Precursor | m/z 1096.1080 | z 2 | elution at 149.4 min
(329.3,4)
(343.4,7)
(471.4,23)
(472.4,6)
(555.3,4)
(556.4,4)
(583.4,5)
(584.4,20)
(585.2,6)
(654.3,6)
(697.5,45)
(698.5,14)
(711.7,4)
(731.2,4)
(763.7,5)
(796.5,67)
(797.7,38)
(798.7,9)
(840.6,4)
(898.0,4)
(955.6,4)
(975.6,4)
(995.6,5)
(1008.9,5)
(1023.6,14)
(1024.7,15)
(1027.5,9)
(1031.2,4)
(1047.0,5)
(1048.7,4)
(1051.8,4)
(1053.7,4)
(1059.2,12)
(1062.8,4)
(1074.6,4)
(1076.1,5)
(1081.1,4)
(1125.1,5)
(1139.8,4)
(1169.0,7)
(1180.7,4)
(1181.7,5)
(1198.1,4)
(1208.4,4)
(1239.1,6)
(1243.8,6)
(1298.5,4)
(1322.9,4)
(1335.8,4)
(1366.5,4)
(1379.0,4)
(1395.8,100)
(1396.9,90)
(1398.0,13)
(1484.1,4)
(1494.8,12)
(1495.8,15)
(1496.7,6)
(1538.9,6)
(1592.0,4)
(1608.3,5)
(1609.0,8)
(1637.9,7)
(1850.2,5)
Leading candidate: (+229.16)-LQLLVPFQPYPQEAYR
ID confidence: almost certain
Other possibilities: none
Monoisotopic mass: 2190.2040 Da; Bond coverage: 6 of 15; Residues the ladder does not order: P6-Q8, P9-R16
Labelled peaks:
y8	1023.6
y11	1395.8
y12	1494.8
b1	343.4
b2	471.4
b3	584.4
b4	697.5
b5	796.5
b8	1169.0
b2 M+1	472.4
b4 M+1	698.5
b5 M+1	797.7
y11 M+1	1396.9

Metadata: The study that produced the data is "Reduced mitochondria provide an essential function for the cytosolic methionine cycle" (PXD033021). The sample was obtained from Paratrimastix pyriformis. Peptides were generated by digestion with trypsin. Instrument: Orbitrap Fusion; fragmentation: CID. Fragments were measured at unit resolution, so match them within 0.5 m/z.